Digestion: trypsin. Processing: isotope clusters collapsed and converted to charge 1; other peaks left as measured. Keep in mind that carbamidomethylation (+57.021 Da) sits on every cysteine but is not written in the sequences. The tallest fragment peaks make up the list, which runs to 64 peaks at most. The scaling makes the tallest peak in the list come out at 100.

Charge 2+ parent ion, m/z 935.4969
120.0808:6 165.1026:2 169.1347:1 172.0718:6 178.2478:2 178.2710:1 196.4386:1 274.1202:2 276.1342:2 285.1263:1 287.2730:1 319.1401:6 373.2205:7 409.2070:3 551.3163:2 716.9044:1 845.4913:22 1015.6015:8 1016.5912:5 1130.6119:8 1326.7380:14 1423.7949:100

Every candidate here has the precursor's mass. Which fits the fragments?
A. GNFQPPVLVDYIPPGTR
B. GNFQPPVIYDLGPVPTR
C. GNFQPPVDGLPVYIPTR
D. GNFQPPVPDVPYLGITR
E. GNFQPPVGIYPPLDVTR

Candidate C: GNFQPPVDGLPVYIPTR.

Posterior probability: 0.99
Assigned peaks: 120.0808 -> imm F, 172.0718 -> b2, 276.1342 -> FQ internal, 319.1401 -> b3, 373.2205 -> y3, 409.2070 -> PPVD internal, 845.4913 -> y7, 1015.6015 -> y9, 1130.6119 -> y10, 1326.7380 -> y12, 1423.7949 -> y13